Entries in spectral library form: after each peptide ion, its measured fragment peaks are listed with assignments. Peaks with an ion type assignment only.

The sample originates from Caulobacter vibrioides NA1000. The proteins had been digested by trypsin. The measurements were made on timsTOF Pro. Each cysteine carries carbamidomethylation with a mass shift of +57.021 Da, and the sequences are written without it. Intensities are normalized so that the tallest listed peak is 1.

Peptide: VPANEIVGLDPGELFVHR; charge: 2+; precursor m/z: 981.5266
382.206|0.01 b_4
412.180|0.02 int PANE
511.250|0.02 b_5
525.268|0.02 int PANEI
558.323|0.01 y_4
607.309|0.02 b_6-NH3
624.334|0.09 b_6
671.404|0.02 y_5
706.382|0.01 b_7-NH3
723.402|0.06 b_7
780.416|0.01 b_8
893.518|0.02 b_9
931.995|0.02 y_17^2
954.516|0.12 y_8
1008.535|0.06 b_10
1069.547|0.02 y_9
1239.655|0.06 y_11
1338.713|0.02 y_12
1962.044|1.00 p
Certainty: 99%

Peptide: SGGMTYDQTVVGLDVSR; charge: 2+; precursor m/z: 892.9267
262.151|0.05 y_2
361.218|0.08 y_3
416.159|0.11 b_5-H2O
434.169|0.15 b_5
476.246|0.33 y_4
569.235|0.05 a_6
579.222|0.20 b_6-H2O
589.327|0.12 y_5
597.232|0.11 b_6
646.351|0.91 y_6
694.247|0.05 b_7-H2O
712.260|0.11 b_7
745.419|0.67 y_7
822.300|0.08 b_8-H2O
840.315|0.09 b_8
844.487|0.24 y_8
923.354|0.10 b_9-H2O
941.365|0.10 b_9
945.535|0.22 y_9
1022.421|0.12 b_10-H2O
1040.438|0.11 b_10
1073.592|0.14 y_10
1121.492|0.07 b_11-H2O
1139.501|0.12 b_11
1170.602|0.03 y_11-H2O
1188.623|0.25 y_11
1309.611|0.04 b_13
1351.685|0.03 y_12
1452.732|0.08 y_13
1784.848|1.00 p
Certainty: 99%